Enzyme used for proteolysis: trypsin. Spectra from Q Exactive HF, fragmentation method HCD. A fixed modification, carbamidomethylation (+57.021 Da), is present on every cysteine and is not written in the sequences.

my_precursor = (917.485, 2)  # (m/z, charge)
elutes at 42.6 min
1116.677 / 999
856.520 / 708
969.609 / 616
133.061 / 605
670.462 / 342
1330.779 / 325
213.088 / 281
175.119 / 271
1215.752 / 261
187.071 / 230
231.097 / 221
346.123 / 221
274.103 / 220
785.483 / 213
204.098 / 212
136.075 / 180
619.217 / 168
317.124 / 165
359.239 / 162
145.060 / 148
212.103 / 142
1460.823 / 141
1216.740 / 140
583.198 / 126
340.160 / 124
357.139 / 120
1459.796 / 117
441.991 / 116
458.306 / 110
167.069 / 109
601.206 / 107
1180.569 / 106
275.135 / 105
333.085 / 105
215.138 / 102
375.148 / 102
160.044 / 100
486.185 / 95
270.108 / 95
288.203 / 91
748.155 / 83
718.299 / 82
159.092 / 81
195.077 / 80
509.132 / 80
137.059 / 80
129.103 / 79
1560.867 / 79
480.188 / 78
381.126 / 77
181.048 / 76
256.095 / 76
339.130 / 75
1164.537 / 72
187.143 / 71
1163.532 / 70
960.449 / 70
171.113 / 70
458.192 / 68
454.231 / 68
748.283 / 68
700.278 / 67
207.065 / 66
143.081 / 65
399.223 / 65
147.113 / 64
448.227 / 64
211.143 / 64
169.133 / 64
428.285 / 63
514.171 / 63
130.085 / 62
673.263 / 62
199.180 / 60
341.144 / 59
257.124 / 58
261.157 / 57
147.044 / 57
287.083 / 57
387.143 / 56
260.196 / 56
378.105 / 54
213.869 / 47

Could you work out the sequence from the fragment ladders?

The precursor appears at m/z 917.485 with charge 2+; its neutral mass is 1832.955 Da.

The y series goes from the C-terminus, and its starting value is water plus a proton (19.018):
y1 175.119: +156.101 = R
y2 288.203: +113.084 = L/I
y3 359.239: +71.036 = A
y4 458.306: +99.067 = V
y6 670.462: +212.156 = a gap, perhaps L/I + V
y7 785.483: +115.021 = D
y8 856.520: +71.037 = A
y9 969.609: +113.089 = L/I
y10 1116.677: +147.068 = F
y11 1215.752: +99.075 = V
y12 1330.779: +115.027 = D
y14 1560.867: +230.088 = a gap, perhaps E + T
From the last y ion to the intact peptide (MH+): 273.10 = a gap, perhaps C(+57.02) + L/I, or S + W

In the b series, reading runs from the N-terminus and begins at a proton (1.007):
b2 145.060: +144.053 = a gap, perhaps G + S
b3 274.103: +129.043 = E
b4 375.148: +101.045 = T
b6 619.217: +244.069 = a gap, perhaps D + E, or M(+15.99) + P
b7 718.299: +99.082 = V

Across the two ladders, b 375.148 to the complement of y 1330.779: 129.04 = E

Result: [144.053 Da]ETEDVFLAD[212.156 Da]VALR, incomplete where a mass is shown. Leu and Ile weigh the same, so both are written L.

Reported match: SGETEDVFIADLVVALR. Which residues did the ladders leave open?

144.053: SG, 144.053 by calculation
212.156: LV, 212.152 by calculation
Peptide mass: 1832.952 Da (calculated).

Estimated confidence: 99%
Fragment matches:
y10+	1116.68
y8+	856.52
y9+	969.61
y6+	670.46
y12+	1330.78
int(ET-H2O)	213.09
y1+	175.12
y11+	1215.75
int(GE)	187.07
int(ET)	231.10
int(TED)	346.12
b3+	274.10
y7+	785.48
b6+	619.22
y3+	359.24
b2+	145.06
b4-H2O+	357.14
y13+	1459.80
y4+	458.31
b6-H2O+	601.21
b4+	375.15
b5-H2O+	486.19
y2+	288.20
b7+	718.30
y14+	1560.87
b3-H2O+	256.10
b9-H2O+	960.45
int(VA)	171.11
b7-H2O+	700.28
int(ADLV)	399.22